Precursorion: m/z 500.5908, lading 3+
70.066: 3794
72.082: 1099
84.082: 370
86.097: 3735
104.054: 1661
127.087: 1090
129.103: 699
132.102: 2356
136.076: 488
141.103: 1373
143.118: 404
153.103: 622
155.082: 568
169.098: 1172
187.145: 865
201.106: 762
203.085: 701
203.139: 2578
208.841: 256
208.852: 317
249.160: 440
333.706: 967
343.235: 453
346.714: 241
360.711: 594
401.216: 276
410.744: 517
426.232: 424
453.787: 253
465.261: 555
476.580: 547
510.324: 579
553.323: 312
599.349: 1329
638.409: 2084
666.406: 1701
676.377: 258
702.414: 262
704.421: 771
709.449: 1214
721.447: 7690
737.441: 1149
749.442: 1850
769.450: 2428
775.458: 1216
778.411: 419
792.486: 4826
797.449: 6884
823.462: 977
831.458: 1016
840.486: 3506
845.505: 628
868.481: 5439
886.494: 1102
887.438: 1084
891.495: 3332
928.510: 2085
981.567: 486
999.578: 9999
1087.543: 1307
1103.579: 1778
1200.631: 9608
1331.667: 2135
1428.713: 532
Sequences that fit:
- APMPPDHFYRRL	almost certain
Explained intensity: 29%
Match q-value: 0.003
Organism: Homo sapiens
Observed mass: 1498.751 Da
Assigned peaks:
132.10	y1
891.50	y6
1103.58	y8
1200.63	y9
1331.67	y10
1428.71	y11
169.10	b2
141.10	a2
70.07	immonium P
86.10	immonium L/I
104.05	immonium M
136.08	immonium Y
Likely co-fragmented peptide: GPKRNLMAL [z=2] - b2 155.08, y2 203.14, b5 553.32, b6 666.41, b7 797.45, y7 845.51, b8 868.48

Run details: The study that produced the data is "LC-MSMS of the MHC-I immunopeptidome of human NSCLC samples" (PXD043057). Origin (species): Homo sapiens. Frozen tumor tissue homogenized in CHAPS lysis buffer; MHC I complexes immunoprecipitated with W6/32 antibody beads, acid-eluted, peptides desalted on C18 stage tips; label-free nanoLC-MS/MS (C18, positive mode) on Q Exactive HF or Orbitrap Exploris 480. Recorded for this sample: material: lung tumor tissue; clinical group: non-small cell lung carcinoma; extract: MHC class I immunoprecipitation (W6/32), eluted peptides. No protease digestion was performed before the peptides were measured.